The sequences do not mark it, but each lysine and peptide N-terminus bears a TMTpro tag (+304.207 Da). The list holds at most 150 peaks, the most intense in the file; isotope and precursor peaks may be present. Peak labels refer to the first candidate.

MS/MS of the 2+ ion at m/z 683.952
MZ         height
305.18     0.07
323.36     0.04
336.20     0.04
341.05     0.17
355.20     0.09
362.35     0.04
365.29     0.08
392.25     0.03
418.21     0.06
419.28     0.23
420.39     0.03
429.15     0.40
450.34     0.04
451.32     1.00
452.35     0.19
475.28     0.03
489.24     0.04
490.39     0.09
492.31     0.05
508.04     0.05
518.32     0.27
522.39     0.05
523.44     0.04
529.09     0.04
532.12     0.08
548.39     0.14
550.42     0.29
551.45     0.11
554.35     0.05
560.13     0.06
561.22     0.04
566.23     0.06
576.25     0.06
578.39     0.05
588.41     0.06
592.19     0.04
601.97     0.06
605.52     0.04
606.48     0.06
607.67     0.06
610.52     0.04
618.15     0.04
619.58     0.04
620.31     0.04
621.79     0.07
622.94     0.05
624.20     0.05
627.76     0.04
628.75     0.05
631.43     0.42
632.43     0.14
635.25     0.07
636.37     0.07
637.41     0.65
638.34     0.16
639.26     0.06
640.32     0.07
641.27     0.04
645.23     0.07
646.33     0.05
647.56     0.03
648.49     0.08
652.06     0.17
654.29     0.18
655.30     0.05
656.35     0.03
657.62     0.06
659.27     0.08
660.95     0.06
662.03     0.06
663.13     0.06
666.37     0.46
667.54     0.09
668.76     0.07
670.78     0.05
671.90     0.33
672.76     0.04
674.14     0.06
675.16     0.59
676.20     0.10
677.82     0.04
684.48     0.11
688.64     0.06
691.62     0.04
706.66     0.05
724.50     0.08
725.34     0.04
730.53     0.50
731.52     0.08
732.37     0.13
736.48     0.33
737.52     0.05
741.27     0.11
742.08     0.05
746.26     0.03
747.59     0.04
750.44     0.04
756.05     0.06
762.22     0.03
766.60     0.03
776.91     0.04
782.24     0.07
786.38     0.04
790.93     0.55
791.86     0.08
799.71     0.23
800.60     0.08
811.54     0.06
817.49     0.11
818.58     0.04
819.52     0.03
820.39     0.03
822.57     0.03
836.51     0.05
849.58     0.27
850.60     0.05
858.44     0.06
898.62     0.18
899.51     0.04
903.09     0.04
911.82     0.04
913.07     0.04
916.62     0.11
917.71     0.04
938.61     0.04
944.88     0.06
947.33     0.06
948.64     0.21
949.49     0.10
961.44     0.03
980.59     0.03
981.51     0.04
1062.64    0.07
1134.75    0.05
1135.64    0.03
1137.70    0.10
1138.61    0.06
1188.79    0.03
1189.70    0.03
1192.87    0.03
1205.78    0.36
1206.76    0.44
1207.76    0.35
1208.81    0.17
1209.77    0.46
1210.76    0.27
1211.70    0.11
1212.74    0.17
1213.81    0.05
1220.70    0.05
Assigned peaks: b1 = 419.28; b1 13C = 420.39; y1 = 451.32; y1 13C = 452.35; a2 = 490.39; b2 = 518.32; y2 = 550.42; y2 13C = 551.45; b3 = 631.43; b3 13C = 632.43; y3 = 637.41; y3 13C = 638.34; parent-H2O++ = 675.16; b4 = 730.53; b4 13C = 731.52; y4 = 736.48; y4 13C = 737.52; b5 = 817.49; b5 13C = 818.58; y5 = 849.58; y5 13C = 850.60; b6-H2O = 898.62; b6 = 916.62; b6 13C = 917.71; y6 = 948.64; y6 13C = 949.49
Top candidate: NVLVSVK
How sure: 0.99
Could also be: none
Theoretical neutral mass: 1365.8841 Da
Backbone bonds with an ion: 6 of 6
Protein: Ciz1 zinc finger protein, isoform A (Ciz1, Q9VT61)
Location: 890-896
Taxon: Drosophila melanogaster

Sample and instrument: Sample from Drosophila melanogaster. Conditions of this sample: material: larval brain; extract: streptavidin pull-down of biotinylated proteins. Proteins were proteolysed with trypsin. Acquired on Orbitrap Fusion Lumos with CID. Low-resolution MS/MS; allow 0.5 m/z on fragment masses.